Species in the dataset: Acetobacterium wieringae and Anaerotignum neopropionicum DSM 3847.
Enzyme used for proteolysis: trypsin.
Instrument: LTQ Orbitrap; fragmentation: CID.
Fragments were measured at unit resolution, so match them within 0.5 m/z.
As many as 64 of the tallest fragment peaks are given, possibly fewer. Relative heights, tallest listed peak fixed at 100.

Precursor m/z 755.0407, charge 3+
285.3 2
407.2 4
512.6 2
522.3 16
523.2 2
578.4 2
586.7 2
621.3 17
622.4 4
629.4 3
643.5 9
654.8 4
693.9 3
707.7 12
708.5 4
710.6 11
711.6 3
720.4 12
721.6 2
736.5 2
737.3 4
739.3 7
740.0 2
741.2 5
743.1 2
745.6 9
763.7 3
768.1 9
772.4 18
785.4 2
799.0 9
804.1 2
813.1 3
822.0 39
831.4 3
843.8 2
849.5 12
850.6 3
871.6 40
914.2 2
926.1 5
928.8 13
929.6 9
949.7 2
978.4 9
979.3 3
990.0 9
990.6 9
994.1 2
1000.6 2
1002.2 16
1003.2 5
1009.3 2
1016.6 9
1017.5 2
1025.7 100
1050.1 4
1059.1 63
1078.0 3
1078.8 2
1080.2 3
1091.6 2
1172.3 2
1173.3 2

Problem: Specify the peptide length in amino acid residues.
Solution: Its length is 20 residues.

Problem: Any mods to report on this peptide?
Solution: None to report.

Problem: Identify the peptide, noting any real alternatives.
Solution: NVAGADEEKEELEEVVDFLK (confidence 99%)

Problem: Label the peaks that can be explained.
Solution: y3+ (407.2), y4+ (522.3), y5+ (621.3), y6+ (720.4), y7+ (849.5), y8+ (978.4), y9+ (1091.6), y12++ (739.3), y15++ (926.1), y17++ (990.0), y18++ (1025.7), b11++ (586.7), b12++ (643.5), b13++ (707.7), b14++ (772.4), b15++ (822.0), b16++ (871.6), b17++ (928.8), b19++ (1059.1), y7-H2O+ (831.4), y18-H2O++ (1016.6), b19-H2O++ (1050.1), y4+ 13C (523.2), y5+ 13C (622.4), y7+ 13C (850.6), y8+ 13C (979.3)

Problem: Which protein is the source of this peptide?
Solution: ATP-dependent zinc metalloprotease FtsH (ftsH_1, A0A1F2PNF1, Acetobacterium wieringae), residues 156 to 175; it is shared, with other genes numbering 1.